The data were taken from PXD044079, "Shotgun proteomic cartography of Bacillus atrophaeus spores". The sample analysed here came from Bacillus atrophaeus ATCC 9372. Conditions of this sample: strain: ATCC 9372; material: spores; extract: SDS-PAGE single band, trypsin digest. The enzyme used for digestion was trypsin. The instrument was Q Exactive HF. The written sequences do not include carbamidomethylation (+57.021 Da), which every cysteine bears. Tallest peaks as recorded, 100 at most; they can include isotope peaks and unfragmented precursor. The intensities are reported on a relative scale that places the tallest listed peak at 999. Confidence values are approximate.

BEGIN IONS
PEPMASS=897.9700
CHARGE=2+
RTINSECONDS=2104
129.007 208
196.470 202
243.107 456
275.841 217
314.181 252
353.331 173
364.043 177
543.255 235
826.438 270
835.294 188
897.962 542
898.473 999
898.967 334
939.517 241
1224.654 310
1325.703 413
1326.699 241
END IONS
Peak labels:
| m/z | ion |
|---|---|
| 826.438 | y7 |
| 939.517 | y8 +L |
| 1224.654 | y11 +GEV |
| 1325.703 | y12 +T |
| 243.107 | b3 +GAN |
| 897.962 | precursor^2 |
| 1326.699 | y12 13C |
Shortlist:
#1 GANVQTGEVLGVKHEEK, 0.90
Molecular formula: C76H127N23O27; Intensity explained: 45%; Source protein: Methionyl-tRNA formyltransferase (fmt, A0ABM5LW81); Order not shown by the fragments: G1-N3, V4-Q5, G7-V9, G11-K17